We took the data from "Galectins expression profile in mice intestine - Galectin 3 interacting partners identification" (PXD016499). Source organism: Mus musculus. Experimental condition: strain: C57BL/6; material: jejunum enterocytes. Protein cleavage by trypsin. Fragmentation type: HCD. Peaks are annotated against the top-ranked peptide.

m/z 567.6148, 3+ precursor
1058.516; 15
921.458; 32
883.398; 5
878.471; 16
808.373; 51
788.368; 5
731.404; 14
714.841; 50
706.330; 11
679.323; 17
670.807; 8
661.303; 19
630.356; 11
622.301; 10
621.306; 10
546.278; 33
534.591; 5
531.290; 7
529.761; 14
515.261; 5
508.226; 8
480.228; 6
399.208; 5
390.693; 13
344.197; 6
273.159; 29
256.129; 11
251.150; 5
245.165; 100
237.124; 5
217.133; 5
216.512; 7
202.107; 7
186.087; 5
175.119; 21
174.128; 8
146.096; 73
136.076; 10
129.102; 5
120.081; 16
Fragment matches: 120.081 (Imm-F), 175.119 (y1), 186.087 (AN internal), 245.165 (a2), 251.150 (HL internal), 273.159 (b2), 344.197 (b3), 390.693 (b7^2+), 399.208 (y3), 515.261 (b5), 529.761 (y8^2+), 546.278 (y4), 622.301 (y10^2+), 661.303 (y5), 670.807 (y11-NH3^2+), 679.323 (y11^2+), 706.330 (y12-NH3^2+), 714.841 (y12^2+), 788.368 (y13^2+), 808.373 (y6), 921.458 (y7), 1058.516 (y8)
Candidate sequences:
- [Delta:H(2)C(2)]-VFANGQHLFDFSHR | probable
PTMs: an acetaldehyde adduct on the N-terminus
Calculated mass: 1699.8219 Da
Protein match: Galectin-4 (Lgals4, Q8K419)
Location: 290-303